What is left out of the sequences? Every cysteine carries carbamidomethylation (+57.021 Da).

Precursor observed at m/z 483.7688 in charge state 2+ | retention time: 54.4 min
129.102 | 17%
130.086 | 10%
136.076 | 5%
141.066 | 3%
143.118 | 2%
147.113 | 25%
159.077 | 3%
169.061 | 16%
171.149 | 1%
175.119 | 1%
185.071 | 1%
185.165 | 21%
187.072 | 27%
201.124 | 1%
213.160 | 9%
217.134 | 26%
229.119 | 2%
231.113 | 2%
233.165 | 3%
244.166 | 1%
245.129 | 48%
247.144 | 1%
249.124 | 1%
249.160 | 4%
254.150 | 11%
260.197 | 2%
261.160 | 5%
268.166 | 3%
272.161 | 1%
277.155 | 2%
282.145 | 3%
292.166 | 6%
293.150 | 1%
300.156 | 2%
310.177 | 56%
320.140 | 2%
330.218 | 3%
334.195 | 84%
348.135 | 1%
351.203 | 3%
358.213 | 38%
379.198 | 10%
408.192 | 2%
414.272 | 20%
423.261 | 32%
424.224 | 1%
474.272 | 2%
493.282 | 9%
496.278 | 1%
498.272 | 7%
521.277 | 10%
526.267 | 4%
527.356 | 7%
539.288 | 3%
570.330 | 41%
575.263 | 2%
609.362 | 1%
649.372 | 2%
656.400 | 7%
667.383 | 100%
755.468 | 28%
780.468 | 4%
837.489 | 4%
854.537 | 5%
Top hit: EGLPFIYK, probability 99%
Modifications: none
Theoretical neutral mass: 965.5222 Da
Cleavages seen: 7 of 7
Taxon: Sulfurospirillum multivorans
Order taken from the database: none
Ion assignments: 667.383 [y5], 334.195 [y5^2], 310.177 [y2], 245.129 [internal-PF], 570.330 [y4], 358.213 [internal-LPF], 423.261 [y3], 187.072 [b2], 217.134 [internal-PF-28], 147.113 [y1], 129.102 [y1-18], 169.061 [b2-18], 379.198 [b4-18], 130.086 [y1-17], 521.277 [internal-PFIY], 292.166 [y2-18], 136.076 [immonium Y], 261.160 [internal-FI], 837.489 [y7], 526.267 [b5-18], 780.468 [y6], 159.077 [a2], 282.145 [b3-18], 233.165 [internal-FI-28], 268.166 [internal-GLP], 277.155 [y4-17^2], 300.156 [b3], 424.224 [internal-FIY], 272.161 [a3], 293.150 [y2-17]

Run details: Organisms in this study: Sulfurospirillum multivorans and Sulfurospirillum cavolei NBRC 109482. Sample details: material: cells; extract: crude extract, short SDS gel cleanup. Cleavage enzyme: trypsin. Instrument used: Orbitrap Fusion. Fragmentation used: HCD.